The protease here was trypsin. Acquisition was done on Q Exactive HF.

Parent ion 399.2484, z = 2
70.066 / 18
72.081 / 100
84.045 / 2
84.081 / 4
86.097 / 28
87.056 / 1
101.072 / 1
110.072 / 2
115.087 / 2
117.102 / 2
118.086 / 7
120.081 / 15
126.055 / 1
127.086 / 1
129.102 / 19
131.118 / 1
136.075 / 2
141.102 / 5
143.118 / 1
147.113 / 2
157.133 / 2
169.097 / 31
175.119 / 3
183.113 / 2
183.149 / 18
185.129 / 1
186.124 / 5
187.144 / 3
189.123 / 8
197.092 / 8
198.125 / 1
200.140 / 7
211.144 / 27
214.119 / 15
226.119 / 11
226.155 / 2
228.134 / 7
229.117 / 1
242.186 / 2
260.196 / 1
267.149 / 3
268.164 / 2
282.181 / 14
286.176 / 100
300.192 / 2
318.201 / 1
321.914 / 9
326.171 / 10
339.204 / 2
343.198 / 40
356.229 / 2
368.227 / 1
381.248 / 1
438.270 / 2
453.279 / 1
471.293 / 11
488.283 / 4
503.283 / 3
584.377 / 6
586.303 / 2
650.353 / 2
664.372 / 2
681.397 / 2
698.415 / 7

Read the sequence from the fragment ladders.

Since the precursor at m/z 399.2484 has charge 2+, its neutral mass is 796.482 Da.

y series, reading in from the C-terminus, initial value water plus a proton (19.018):
y1 118.086: +99.068 = V
y3 343.198: +225.112 = maybe P + Q; order not shown
y4 471.293: +128.095 = K
y5 584.377: +113.084 = L/I
y6 698.415: +114.038 = N
Beyond the last y ion, up to the whole peptide (MH+): 99.07 = V

Partial sequence: VNLK[225.112 Da]V. Read L as L or I.

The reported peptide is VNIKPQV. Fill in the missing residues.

- PQ: calculated 225.111, observed 225.112
Peptide mass: 796.481 Da (calculated).

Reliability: firm, 99%
Matched peaks: {"imm P": 70.066, "imm V": 72.081, "imm Q-NH3": 84.045, "imm K-NH3": 84.081, "imm L/I": 86.097, "imm N": 87.056, "imm Q": 101.072, "y1": 118.086, "a2": 186.124, "b2-NH3": 197.092, "int. PQ-CO": 198.125, "b2": 214.119, "int. PQ": 226.119, "int. KP": 226.155, "y2-H2O": 228.134, "y2-NH3": 229.117, "int. IK": 242.186, "b5-NH3^2": 268.164, "y3-NH3": 326.171, "y3": 343.198, "int. NIK": 356.229, "b4-NH3": 438.270, "y4-H2O": 453.279, "y4": 471.293, "y5": 584.377, "y6-NH3": 681.397, "y6": 698.415}